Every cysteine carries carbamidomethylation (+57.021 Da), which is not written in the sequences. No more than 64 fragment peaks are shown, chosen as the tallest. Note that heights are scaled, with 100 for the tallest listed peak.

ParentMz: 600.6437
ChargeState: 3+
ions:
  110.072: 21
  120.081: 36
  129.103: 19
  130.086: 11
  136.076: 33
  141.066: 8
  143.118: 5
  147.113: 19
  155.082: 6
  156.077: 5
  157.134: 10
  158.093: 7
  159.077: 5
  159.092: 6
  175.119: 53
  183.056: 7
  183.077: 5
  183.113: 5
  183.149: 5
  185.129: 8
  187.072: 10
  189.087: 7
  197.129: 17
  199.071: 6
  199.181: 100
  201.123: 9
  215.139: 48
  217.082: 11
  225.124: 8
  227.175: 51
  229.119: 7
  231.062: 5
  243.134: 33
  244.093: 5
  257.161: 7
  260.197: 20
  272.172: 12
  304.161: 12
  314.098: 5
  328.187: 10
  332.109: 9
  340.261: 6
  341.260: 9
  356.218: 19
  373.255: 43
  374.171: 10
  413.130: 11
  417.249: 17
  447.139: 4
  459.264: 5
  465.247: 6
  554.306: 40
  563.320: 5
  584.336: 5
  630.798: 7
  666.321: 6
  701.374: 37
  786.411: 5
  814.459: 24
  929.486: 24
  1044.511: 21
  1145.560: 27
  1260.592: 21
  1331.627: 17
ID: LLELAN(+0.98)TDDLFHLER, near certain, 99%
PTMs: deamidation on N6 | Elemental formula: C80H126N20O27 | Calculated mass: 1798.9101 Da | Mass error: -0.5 ppm | Cleavages seen: 13 of 14 | Measured neutral mass: 1798.909 Da
Assignments: a2 at 199.18; y1 at 175.12; b2 at 227.18; internal-LE-CO at 215.14; y4 at 554.31; y5 at 701.37; imm. F at 120.08; internal-LE at 243.13; y9 at 1145.56; y7 at 929.49; y6 at 814.46; y8 at 1044.51; y10 at 1260.59; imm. H at 110.07; b3 at 356.22; y11 at 1331.63; y3 at 417.25; y2 at 304.16; internal-N(+0.98)T at 217.08; internal-AN(+0.98) at 187.07; internal-LA-CO at 157.13; internal-DL-CO at 201.12; internal-N(+0.98)TD at 332.11; internal-LE-H2O at 225.12; internal-LA at 185.13; y1-NH3 at 158.09; internal-N(+0.98)T-CO at 189.09; internal-DL at 229.12; y10++ at 630.80; y11++ at 666.32; internal-N(+0.98)T-H2O at 199.07; y7++ at 465.25; internal-AN(+0.98)-CO at 159.08; internal-DD at 231.06; internal-N(+0.98)TD-H2O at 314.10; internal-N(+0.98)TDD at 447.14

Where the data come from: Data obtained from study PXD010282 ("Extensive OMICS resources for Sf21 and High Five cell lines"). The study covers Spodoptera frugiperda and Trichoplusia ni. Experimental condition: strain: Sf21; material: cells; extract: tryptic peptides, high pH reversed-phase prefractionated; method: MaxQuant Andromeda peak list, HCD FTMS. Enzyme: trypsin. The software merged each recognised isotope cluster into one peak at charge 1.